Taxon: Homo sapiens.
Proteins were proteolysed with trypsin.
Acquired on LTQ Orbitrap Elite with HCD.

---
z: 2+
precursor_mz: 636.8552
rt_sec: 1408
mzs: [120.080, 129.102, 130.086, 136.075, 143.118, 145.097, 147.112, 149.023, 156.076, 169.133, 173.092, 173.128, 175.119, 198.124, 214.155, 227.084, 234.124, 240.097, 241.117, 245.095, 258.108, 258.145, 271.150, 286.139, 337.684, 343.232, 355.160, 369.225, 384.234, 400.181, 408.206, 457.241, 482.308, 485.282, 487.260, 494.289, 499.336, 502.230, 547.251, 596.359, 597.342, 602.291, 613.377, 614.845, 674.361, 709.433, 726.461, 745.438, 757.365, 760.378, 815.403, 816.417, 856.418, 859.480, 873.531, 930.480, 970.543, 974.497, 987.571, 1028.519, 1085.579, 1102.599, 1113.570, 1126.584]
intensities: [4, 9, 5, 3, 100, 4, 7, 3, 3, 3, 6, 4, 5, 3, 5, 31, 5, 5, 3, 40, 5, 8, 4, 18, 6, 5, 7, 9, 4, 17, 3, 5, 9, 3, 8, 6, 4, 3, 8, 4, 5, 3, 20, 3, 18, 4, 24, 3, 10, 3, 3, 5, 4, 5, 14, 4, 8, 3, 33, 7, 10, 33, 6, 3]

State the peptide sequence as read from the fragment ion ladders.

In neutral form, the 2+ precursor at m/z 636.8552 has a mass of 1271.696 Da.

Series: y; read from: C-terminus; start: water plus a proton (19.018):
y1 147.112: +128.094 = K
y3 343.232: +196.120 = a gap that could be P + V
y4 499.336: +156.104 = R
y5 613.377: +114.041 = N
y6 726.461: +113.084 = L/I
y7 873.531: +147.070 = F
y8 987.571: +114.040 = N
y9 1102.599: +115.028 = D
Delta mass, final y ion to intact peptide (MH+): 170.10 = L/I with the terminal +57.02

For the b series, read from the N-terminus and start from a proton (1.007):
b2 286.139: +285.132 = a gap that could be E + R, or V + W
b3 400.181: +114.042 = N
b4 547.251: +147.070 = F
b 930.480: +383.229 = residues not identified by this step
Gap between the last b ion and the whole peptide (MH+, less water): 324.21 = residues not identified by this step

Sequence with mass gaps: (cam)-LDNFLNR[gap 196.120]K. Mass does not tell L from I, so L stands for either.

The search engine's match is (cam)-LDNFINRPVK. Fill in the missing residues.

196.120 = PV (calculated 196.121)
Calculated mass 1271.699 Da; observed 1271.696 Da.

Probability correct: 0.85
Peaks accounted for: 120.080 Imm-F | 129.102 y(1)-H2O | 130.086 y(1)-NH3 | 143.118 a(1) | 147.112 y(1) | 258.145 a(2) | 271.150 int. NR | 286.139 b(2) | 343.232 y(3) | 384.234 int. INR | 400.181 b(3) | 482.308 y(4)-NH3 | 494.289 y(8)++ | 499.336 y(4) | 547.251 b(4) | 613.377 y(5) | 709.433 y(6)-NH3 | 726.461 y(6) | 873.531 y(7) | 930.480 b(7) | 970.543 y(8)-NH3 | 987.571 y(8) | 1085.579 y(9)-NH3 | 1102.599 y(9)